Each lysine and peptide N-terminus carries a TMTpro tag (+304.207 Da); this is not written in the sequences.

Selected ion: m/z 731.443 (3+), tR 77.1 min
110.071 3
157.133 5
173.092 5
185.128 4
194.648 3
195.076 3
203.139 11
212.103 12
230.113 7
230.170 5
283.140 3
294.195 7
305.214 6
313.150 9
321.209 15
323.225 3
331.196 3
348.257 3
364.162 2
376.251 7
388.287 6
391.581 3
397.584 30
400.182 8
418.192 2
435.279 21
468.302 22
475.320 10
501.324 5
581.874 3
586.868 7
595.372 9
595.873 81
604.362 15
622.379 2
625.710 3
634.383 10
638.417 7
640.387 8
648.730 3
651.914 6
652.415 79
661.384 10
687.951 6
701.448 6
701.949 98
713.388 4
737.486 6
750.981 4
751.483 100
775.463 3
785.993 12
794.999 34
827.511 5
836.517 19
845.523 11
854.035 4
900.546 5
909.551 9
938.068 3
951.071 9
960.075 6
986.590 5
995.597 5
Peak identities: y2 +LA 203.139, b1 +A 376.251, b2 +V 475.320, b3 +E 604.362, b4 +G 661.384, b6++ +PK 595.873, b7++ +L 652.415, b8++ +V 701.949, b9++ +V 751.483, b10++ +S 794.999, b11++ +T 845.523, b12++ +Q 909.551, b13++ +T 960.075, b14++ +A 995.597, y2-H2O 185.128, b6-H2O++ 586.868, b10-H2O++ 785.993, b11-H2O++ 836.517, b12-H2O++ 900.546, b13-H2O++ 951.071, b14-H2O++ 986.590, a1 348.257, TA internal 173.092, TQ-H2O internal 212.103, TQ internal 230.113, STQT internal 418.192, intact tag 305.214
First choice: AVEGPKLVVSTQTALA
Estimated probability: 99%
PTMs: only the fixed ones
Theoretical neutral mass: 2191.3073 Da
Explained intensity: 70%
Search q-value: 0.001
Source protein: Albumin (ALB, P02769)

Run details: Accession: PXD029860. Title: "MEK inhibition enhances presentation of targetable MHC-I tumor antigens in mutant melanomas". Source organism: Homo sapiens. The sample: strain: SK-MEL-5; material: melanoma cells. Protease: trypsin. Tandem mass spectra were obtained on Orbitrap Exploris 480 by means of HCD fragmentation.